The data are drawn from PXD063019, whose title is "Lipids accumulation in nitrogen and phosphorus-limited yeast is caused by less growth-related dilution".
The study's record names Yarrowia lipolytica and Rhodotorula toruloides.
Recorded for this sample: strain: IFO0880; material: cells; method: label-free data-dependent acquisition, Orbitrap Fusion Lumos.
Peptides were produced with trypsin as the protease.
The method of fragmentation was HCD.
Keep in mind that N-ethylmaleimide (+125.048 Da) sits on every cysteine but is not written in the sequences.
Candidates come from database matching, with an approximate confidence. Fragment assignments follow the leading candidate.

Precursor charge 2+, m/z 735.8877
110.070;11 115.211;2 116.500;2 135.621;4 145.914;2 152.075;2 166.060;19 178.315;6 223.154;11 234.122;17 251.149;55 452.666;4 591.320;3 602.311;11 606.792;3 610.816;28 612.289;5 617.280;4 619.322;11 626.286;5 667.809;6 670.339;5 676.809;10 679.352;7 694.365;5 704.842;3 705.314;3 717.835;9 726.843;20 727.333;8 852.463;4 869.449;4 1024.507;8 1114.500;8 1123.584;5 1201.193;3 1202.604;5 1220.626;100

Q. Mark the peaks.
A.
* 602.311 = y5
* 852.463 = y7
* 1024.507 = y9
* 1123.584 = y10
* 1220.626 = y11
* 610.816 = y11^2
* 679.352 = y12^2
* 251.149 = b2
* 619.322 = b6
* 869.449 = b8
* 1202.604 = y11-H2O
* 670.339 = y12-H2O^2
* 223.154 = a2
* 110.070 = H immonium

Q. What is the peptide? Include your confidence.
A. IHPVGDLHPTEQK
Probability correct: 99%

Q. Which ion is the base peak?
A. The peak at m/z 1220.626 belongs to y11, i.e. the last 11 residues (PVGDLHPTEQK), charge 1+.